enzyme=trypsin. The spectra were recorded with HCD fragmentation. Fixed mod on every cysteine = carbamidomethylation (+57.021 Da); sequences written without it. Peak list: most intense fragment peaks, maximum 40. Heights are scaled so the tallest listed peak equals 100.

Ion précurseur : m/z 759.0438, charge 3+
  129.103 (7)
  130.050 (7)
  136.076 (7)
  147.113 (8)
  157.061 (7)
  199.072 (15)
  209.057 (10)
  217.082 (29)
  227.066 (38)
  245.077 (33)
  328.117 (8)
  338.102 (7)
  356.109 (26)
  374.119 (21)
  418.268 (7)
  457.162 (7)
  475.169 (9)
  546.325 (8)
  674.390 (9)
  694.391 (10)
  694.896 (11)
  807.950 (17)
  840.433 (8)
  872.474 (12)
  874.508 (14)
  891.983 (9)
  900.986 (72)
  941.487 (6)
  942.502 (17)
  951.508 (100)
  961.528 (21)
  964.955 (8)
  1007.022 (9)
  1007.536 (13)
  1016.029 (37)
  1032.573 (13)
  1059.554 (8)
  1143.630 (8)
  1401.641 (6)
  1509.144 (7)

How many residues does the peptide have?
A total of 21 residues.

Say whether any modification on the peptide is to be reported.
Yes. Modification(s): acetylation on the N-terminus.

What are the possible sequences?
{"(ac)-DSETGENIRQAASSLQQASLK": "99%"}

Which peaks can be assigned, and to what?
* 129.103 = y1-H2O
* 130.050 = a1
* 147.113 = y1
* 217.082 = a2
* 227.066 = b2-H2O
* 245.077 = b2
* 356.109 = b3-H2O
* 374.119 = b3
* 418.268 = y4
* 457.162 = b4-H2O
* 475.169 = b4
* 546.325 = y5
* 674.390 = y6
* 694.391 = y13++
* 694.896 = y13++ isotope
* 807.950 = y15++
* 872.474 = y16++
* 874.508 = y8
* 891.983 = y17-H2O++
* 900.986 = y17++
* 942.502 = y18-H2O++
* 951.508 = y18++
* 961.528 = y9
* 964.955 = b18++
* 1007.022 = y19-H2O++
* 1016.029 = y19++
* 1032.573 = y10
* 1059.554 = y20++
* 1401.641 = b13